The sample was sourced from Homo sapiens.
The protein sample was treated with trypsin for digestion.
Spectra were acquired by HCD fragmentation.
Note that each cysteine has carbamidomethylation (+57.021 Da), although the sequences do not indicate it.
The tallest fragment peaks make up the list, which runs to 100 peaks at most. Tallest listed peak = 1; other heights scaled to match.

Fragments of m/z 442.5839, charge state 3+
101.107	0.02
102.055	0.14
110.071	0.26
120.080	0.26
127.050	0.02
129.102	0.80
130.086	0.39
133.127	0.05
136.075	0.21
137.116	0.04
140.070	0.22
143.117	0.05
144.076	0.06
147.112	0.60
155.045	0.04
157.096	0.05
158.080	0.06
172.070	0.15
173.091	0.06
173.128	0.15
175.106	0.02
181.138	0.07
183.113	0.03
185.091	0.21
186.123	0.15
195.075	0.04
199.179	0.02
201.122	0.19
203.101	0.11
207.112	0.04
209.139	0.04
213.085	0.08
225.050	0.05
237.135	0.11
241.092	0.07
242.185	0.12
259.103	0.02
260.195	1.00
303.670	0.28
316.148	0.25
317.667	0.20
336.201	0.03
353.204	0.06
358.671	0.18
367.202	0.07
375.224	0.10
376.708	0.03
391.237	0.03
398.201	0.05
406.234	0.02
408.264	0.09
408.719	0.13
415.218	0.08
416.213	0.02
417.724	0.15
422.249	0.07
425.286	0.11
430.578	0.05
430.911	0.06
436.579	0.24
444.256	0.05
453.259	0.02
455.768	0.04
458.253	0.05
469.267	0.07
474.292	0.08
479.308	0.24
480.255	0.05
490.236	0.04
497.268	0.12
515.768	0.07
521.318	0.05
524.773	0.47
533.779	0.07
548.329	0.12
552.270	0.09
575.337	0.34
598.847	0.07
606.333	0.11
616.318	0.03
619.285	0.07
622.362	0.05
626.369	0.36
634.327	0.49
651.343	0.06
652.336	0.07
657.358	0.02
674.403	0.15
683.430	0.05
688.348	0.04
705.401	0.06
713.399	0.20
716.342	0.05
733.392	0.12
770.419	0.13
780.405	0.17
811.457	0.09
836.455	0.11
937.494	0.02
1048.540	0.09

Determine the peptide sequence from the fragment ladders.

Converting the precursor at m/z 442.5839 (3+) to neutral mass gives 1324.730 Da.

y ions, from the C-terminus, starting at water plus a proton (19.018):
y1 147.112: +128.094 = K
y2 260.195: +113.083 = L/I
y3 375.224: +115.029 = D
y4 474.292: +99.068 = V
y5 575.337: +101.045 = T
y6 674.403: +99.066 = V
y7 811.457: +137.054 = H
Between the last y ion and the whole peptide (MH+): 514.28 = residues not identified by this step

Beginning at a proton (1.007), read the b ions from the N-terminus:
b ion 416.213: +415.206 = residues not identified by this step
b ion 652.336: +236.123 = a gap that may be H + V (this step gives no order)

From b 416.213, y 811.457 and the neutral mass: 99.07 = V

Partial sequence: (415.206 Da)VHVTVDLK. L is written for L/I.

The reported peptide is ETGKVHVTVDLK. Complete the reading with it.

415.206: ETGK, 415.207 by calculation
Its calculated mass is 1324.735 Da, and the precursor gives 1324.730.

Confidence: 99%
Ion assignments: {"y1": 147.11, "y2": 260.20, "y3": 375.22, "y4": 474.29, "y5": 575.34, "y6": 674.40, "y7": 811.46, "y7 2+": 406.23, "y8 2+": 455.77, "y10 2+": 548.33, "y11 2+": 598.85, "b4": 416.21, "b6": 652.34, "b10 2+": 533.78, "y1-H2O": 129.10, "y1-NH3": 130.09, "y2-H2O": 242.19, "b2-H2O": 213.09, "b4-H2O": 398.20, "b5-H2O": 497.27, "b6-H2O": 634.33, "b6-H2O 2+": 317.67, "b7-H2O": 733.39, "b7-H2O 2+": 367.20, "b8-H2O 2+": 417.72, "b10-H2O": 1048.54, "b10-H2O 2+": 524.77, "a1": 102.06, "a2": 203.10, "parent-H2O 3+": 436.58, "int VT-CO": 173.13, "int VT-H2O": 183.11, "int GK": 186.12, "int VT": 201.12, "int VH-CO": 209.14, "int VH": 237.14, "int TVD": 316.15, "int VHV": 336.20, "int VTVD": 415.22, "int GKVH": 422.25, "imm(K)": 101.11, "imm(H)": 110.07}